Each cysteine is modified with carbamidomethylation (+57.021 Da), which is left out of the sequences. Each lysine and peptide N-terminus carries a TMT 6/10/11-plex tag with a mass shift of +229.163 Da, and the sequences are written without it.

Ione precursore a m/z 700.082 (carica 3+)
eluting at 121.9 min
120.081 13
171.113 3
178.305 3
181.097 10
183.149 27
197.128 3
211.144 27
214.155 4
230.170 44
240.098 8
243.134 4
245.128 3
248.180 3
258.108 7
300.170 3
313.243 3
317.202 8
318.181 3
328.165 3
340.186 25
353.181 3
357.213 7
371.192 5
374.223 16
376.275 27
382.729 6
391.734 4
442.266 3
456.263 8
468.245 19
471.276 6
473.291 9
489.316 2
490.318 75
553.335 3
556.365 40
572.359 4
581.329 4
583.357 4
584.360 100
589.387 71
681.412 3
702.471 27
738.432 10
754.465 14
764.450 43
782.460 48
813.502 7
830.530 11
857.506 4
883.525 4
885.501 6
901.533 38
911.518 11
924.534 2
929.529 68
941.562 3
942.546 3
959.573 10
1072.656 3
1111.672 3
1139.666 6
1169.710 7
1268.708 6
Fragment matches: 376.28 y1 | 490.32 y2 | 589.39 y3 | 702.47 y4 | 830.53 y5 | 959.57 y6 | 1072.66 y7 | 1169.71 y8 | 317.20 b1 | 374.22 b2 | 471.28 b3 | 584.36 b4 | 681.41 b5 | 782.46 b6 | 929.53 b7 | 1139.67 b9 | 1268.71 b10 | 473.29 y2-17 | 572.36 y3-17 | 813.50 y5-17 | 941.56 y6-18 | 942.55 y6-17 | 764.45 b6-18 | 911.52 b7-18 | 556.37 a4 | 754.47 a6 | 901.53 a7 | 1111.67 a9 | 183.15 internal PL-28 | 211.14 internal PL | 240.10 internal EQ-18 | 243.13 internal LE | 245.13 internal FP | 258.11 internal EQ | 340.19 internal PLE | 353.18 internal LEQ-18 | 371.19 internal LEQ | 468.25 internal PLEQ | 581.33 internal PLEQL | 120.08 imm F | 230.17 intact tag
Assignment: SGPLPTFPLEQLVNK (99%)
Modifications: only the fixed ones; Formula: C92[13C]8H162N20[15N]2O26; Theoretical neutral mass: 2097.2240 Da; Explained intensity: 89%; Backbone bonds with an ion: 14 of 14; From protein: Villin-1 (Vil1, Q62468); Position in protein: 761-775; Stretches of unproven order: none

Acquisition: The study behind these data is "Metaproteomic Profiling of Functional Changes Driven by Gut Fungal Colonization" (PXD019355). Sample origin: Mus musculus. The protein sample was treated with trypsin for digestion. Run on Orbitrap Fusion Lumos, fragmented with HCD.